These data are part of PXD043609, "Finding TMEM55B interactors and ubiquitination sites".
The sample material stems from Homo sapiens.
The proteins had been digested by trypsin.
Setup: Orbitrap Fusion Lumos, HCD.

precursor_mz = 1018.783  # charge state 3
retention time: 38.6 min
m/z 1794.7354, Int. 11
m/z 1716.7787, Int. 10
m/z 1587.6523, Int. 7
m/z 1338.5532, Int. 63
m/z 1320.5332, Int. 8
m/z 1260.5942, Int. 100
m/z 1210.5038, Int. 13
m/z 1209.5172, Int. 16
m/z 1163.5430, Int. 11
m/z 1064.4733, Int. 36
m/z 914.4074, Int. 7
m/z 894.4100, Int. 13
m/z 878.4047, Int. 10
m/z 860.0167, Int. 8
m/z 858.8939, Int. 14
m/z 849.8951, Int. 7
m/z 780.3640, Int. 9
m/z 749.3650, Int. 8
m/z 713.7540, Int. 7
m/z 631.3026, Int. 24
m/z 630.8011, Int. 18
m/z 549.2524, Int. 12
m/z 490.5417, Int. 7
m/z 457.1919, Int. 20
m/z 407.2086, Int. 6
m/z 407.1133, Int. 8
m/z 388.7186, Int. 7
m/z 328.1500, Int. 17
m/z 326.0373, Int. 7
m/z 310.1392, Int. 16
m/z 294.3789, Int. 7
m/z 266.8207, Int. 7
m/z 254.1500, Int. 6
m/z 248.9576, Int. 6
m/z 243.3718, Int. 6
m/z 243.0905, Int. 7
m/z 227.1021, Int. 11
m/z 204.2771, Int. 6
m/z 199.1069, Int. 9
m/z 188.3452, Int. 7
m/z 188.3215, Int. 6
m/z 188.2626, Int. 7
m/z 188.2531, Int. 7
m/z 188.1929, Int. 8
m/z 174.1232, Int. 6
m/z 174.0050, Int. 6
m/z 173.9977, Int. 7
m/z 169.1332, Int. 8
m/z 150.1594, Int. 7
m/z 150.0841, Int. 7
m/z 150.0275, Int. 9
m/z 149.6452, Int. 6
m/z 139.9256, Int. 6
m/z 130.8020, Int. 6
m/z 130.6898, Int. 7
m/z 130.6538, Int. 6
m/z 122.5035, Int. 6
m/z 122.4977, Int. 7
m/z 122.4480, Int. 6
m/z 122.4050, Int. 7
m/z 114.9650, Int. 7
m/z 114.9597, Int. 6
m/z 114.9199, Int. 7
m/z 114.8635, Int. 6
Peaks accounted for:
549.2524	y5
749.3650	y7
878.4047	y8
1064.4733	y10
1163.5430	y11
1260.5942	y12
630.8011	y12++
1716.7787	y16
858.8939	y16++
780.3640	b7
894.4100	b8
1209.5172	b11
1338.5532	b12
1794.7354	b16
849.8951	y16-H2O++
914.4074	y17-H2O++
1320.5332	b12-H2O
199.1069	EP-CO internal
227.1021	EP internal
254.1500	PVG internal
310.1392	PET-H2O internal
328.1500	PET internal
457.1919	EPET internal
631.3026	y12++ M+1
Peptide: LQGEHSQNGEEEPETEPVGEESISDAEK
Reliability: probable, 90%
Not ruled out: none found
PTMs: none | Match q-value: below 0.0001 | Organism: Homo sapiens